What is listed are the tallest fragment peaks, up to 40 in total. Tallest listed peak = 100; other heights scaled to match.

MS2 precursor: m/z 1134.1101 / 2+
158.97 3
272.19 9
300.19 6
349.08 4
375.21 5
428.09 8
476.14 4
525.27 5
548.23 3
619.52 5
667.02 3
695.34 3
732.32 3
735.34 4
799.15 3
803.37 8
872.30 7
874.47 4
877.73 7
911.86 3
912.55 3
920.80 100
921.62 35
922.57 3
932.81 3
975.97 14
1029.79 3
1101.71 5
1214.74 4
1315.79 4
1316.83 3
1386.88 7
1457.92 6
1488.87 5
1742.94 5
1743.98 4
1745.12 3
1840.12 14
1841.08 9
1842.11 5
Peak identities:
* 349.08 = y3 +SSR
* 548.23 = y5 +AQ
* 619.52 = y6 +A
* 732.32 = y7 +I
* 803.37 = y8 +A
* 874.47 = y9 +A
* 1101.71 = y11 +NL
* 1214.74 = y12 +L
* 1315.79 = y13 +T
* 1386.88 = y14 +A
* 1457.92 = y15 +A
* 1742.94 = y18 +PST
* 872.30 = y18^2
* 1840.12 = y19 +P
* 920.80 = y19^2
* 300.19 = b2 +WL
* 428.09 = b3 +Q
* 525.27 = b4 +P
* 272.19 = a2
* 975.97 = y20-H2O^2 or y20-NH3^2
* 1316.83 = y13 M+1
* 1743.98 = y18 M+1
* 1841.08 = y19 M+1
Best match: WLQPPSTAATLNLAAIAAQSSR
Match confidence: near certain
Mods: none
Molecular formula: C100H163N29O31
Theoretical neutral mass: 2266.2070 Da
Error: -0.6 ppm
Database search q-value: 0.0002
From protein: Glucanase (Ccel_0732, B8I7V4)
Position in protein: 479-500
Observed mass: 2266.206 Da
Order not shown by the fragments: W1-L2, P5-T7, N12-L13, A18-Q19, S20-R22

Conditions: The protease here was trypsin. MS2 spectra: HCD, acquired on LTQ Orbitrap Elite. Expect fragment mass errors of up to 0.5 m/z.